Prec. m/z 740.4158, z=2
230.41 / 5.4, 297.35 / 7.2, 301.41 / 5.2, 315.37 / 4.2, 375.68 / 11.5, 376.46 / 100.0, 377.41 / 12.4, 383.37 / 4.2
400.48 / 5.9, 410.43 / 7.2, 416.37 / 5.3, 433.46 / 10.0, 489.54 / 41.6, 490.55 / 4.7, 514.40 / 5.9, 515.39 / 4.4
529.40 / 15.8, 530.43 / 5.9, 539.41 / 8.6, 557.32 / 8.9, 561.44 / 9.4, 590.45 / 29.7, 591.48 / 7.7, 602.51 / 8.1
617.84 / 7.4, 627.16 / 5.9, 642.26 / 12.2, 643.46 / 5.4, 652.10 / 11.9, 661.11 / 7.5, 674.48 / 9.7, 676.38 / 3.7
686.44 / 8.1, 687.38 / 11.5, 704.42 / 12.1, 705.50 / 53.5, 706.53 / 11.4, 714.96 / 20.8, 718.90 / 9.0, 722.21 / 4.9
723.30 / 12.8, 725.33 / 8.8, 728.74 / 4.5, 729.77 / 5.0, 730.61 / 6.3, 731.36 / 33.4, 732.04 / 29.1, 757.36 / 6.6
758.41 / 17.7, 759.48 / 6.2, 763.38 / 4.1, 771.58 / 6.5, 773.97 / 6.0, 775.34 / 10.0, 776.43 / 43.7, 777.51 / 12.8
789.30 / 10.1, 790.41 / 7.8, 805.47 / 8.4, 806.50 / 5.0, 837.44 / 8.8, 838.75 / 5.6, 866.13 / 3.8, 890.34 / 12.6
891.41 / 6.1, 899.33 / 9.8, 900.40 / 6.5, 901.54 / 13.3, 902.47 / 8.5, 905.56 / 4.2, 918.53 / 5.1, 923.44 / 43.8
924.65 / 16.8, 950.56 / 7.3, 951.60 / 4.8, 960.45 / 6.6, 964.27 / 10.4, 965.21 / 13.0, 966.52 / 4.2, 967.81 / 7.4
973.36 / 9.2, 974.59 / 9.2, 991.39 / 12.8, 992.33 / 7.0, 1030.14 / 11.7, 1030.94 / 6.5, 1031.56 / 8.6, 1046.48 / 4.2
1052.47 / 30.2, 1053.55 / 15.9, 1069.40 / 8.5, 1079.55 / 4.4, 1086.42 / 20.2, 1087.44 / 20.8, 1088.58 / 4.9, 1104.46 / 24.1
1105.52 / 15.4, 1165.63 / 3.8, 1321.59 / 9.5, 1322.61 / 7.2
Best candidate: LNSIEFADTIK(tmt), probability 99%
PTMs: a TMT 6/10/11-plex tag on K11; Molecular formula: C64[13C]4H111N14[15N]O21; Calculated monoisotopic mass: 1478.8183 Da; Precursor error: -0.9 ppm; Share of listed intensity explained: 55%; Bond coverage: 8 of 10; Taxon: Mus musculus; Precursor neutral mass: 1478.817 Da
Annotated peaks: 376.46 y_1, 489.54 y_2, 590.45 y_3, 705.50 y_4, 776.43 y_5, 923.44 y_6, 1052.47 y_7, 1165.63 y_8, 557.32 b_5, 704.42 b_6, 775.34 b_7, 890.34 b_8, 991.39 b_9, 1104.46 b_10, 905.56 y_6-H2O, 686.44 b_6-H2O, 757.36 b_7-H2O, 973.36 b_9-H2O, 1086.42 b_10-H2O, 1087.44 b_10-NH3, 687.38 b_6-NH3 or y_4-H2O, 758.41 b_7-NH3 or y_5-H2O, 731.36 p-H2O²⁺, 377.41 y_1 M+1, 490.55 y_2 M+1, 591.48 y_3 M+1, 706.53 y_4 M+1, 777.51 y_5 M+1, 891.41 b_8 M+1, 992.33 b_9 M+1, 1053.55 y_7 M+1, 1088.58 b_10-NH3 M+1, 1105.52 b_10 M+1

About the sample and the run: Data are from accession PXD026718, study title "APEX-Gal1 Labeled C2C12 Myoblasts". Species of origin: Mus musculus. Recorded for this sample: strain: C2C12; material: myoblast cells; treatment: APEX-galectin-1 proximity labeling; extract: streptavidin enrichment of biotinylated proteins. The peptides result from digestion with trypsin. Data were collected with CID fragmentation on Orbitrap Fusion. Fragment tolerance: 0.5 m/z.